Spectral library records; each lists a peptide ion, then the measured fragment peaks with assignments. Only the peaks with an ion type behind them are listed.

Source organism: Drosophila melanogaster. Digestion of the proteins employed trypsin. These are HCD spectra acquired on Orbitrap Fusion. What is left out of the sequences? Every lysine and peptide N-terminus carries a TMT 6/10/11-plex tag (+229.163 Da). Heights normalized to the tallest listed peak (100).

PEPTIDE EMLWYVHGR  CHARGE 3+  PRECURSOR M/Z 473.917
136.075	51	Imm-Y
158.092	4	y_1-NH3+
159.091	80	Imm-W
175.119	21	y_1+
185.103	17	y_3++
195.087	9	int(HG)
209.139	3	int(VH-CO)
215.113	3	y_2-NH3+
230.170	12	tag ion
232.140	22	y_2+
234.637	3	y_4++
237.134	13	int(VH)
331.217	11	a_1+
352.172	21	y_3-NH3+
359.212	62	b_1+
369.198	47	y_3+
400.197	6	int(YVH)
451.240	5	y_4-NH3+
462.257	21	a_2+
468.267	44	y_4+
490.252	100	b_2+
575.341	26	a_3+
603.336	90	b_3+
614.303	4	y_5-NH3+
631.330	41	y_5+
761.421	13	a_4+
789.415	22	b_4+
817.409	9	y_6+
924.484	2	a_5+
952.479	5	b_5+
ID confidence: almost certain, 99%